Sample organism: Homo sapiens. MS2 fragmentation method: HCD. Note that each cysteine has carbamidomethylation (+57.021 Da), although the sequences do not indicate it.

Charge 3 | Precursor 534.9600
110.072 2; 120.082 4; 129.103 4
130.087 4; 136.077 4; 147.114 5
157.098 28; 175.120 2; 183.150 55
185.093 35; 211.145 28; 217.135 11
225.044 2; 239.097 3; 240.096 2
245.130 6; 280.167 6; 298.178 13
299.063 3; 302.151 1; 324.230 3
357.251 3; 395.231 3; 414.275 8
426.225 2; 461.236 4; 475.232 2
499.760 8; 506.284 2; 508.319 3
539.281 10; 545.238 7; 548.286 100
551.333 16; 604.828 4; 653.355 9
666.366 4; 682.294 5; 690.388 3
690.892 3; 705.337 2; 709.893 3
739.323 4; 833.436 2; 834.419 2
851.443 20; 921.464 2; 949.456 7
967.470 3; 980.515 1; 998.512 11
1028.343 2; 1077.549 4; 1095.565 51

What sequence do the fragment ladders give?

The precursor sits at m/z 534.9600 with charge 3+, so the neutral mass is 1601.858 Da.

From a start of water plus a proton (19.018), the y ions read from the C-terminal end:
y1 147.114: +128.096 = K
y3 357.251: +210.137 = a gap consistent with L/I + P
y4 414.275: +57.024 = G
y5 551.333: +137.058 = H
y6 666.366: +115.033 = D
y8 851.443: +185.077 = a gap consistent with A + N, or G + Q
y9 998.512: +147.069 = F
y10 1095.565: +97.053 = P
What remains between the final y ion and the whole peptide (MH+)? 507.30 = an unread stretch

b series, N-terminal end first, starting from the mass of a proton (1.007):
b2 185.093: +184.086 = a gap consistent with P + S
b3 298.178: +113.085 = L/I
b4 395.231: +97.053 = P
b5 508.319: +113.088 = L/I

From these steps alone: [184.086 Da]LPLPF[185.077 Da]DHG[210.137 Da]K. Mass does not tell L from I, so L stands for either.

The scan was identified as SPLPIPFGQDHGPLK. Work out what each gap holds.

184.086 = SP (calculated 184.085)
185.077 = GQ (calculated 185.080)
210.137 = PL (calculated 210.137)
Peptide mass: 1601.857 Da (calculated).

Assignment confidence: very likely, 90%
Peak annotations:
y1 147.114
y3 357.251
y4 414.275
y5 551.333
y6 666.366
y8 851.443
y8++ 426.225
y9 998.512
y9++ 499.760
y10 1095.565
y10++ 548.286
y11++ 604.828
y12++ 653.355
y13++ 709.893
b2 185.093
b3 298.178
b4 395.231
b5 508.319
y1-H2O 129.103
y1-NH3 130.087
y8-H2O 833.436
y8-NH3 834.419
y10-H2O 1077.549
y10-H2O++ 539.281
b3-H2O 280.167
a2 157.098
internal PL-CO 183.150
internal PL 211.145
internal PF-CO 217.135
internal PF 245.130
internal PFG 302.151
internal LPI 324.230
internal PFGQD 545.238
internal PFGQDH 682.294
imm H 110.072
imm F 120.082